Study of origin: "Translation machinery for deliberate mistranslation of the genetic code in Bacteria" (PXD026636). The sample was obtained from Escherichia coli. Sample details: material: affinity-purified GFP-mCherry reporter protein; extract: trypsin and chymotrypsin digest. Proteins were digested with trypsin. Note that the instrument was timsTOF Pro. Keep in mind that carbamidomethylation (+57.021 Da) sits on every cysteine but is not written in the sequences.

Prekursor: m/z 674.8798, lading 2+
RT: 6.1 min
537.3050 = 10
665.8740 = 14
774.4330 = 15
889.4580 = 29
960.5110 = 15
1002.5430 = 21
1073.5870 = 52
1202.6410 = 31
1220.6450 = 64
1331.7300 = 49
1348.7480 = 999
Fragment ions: 774.4330: y6+ | 889.4580: y7+ +D | 1002.5430: y8+ +I | 1220.6450: y10+ +FA | 960.5110: b8+ | 1073.5870: b9+ +L | 537.3050: b9++ | 1202.6410: b10+ +E | 665.8740: precursor-H2O++ | 1348.7480: precursor+
Interpretation: KFAIDQEKLEK
How sure: 99%
Other candidates: nothing close
Mods: none | Calculated mass: 1347.7398 Da | Error: +3.9 ppm | Share of listed intensity explained: 96% | Cleavages seen: 7 of 10 | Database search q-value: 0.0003 | Protein's organism: Escherichia coli | Residues the ladder does not order: F2-A3, Q6-K8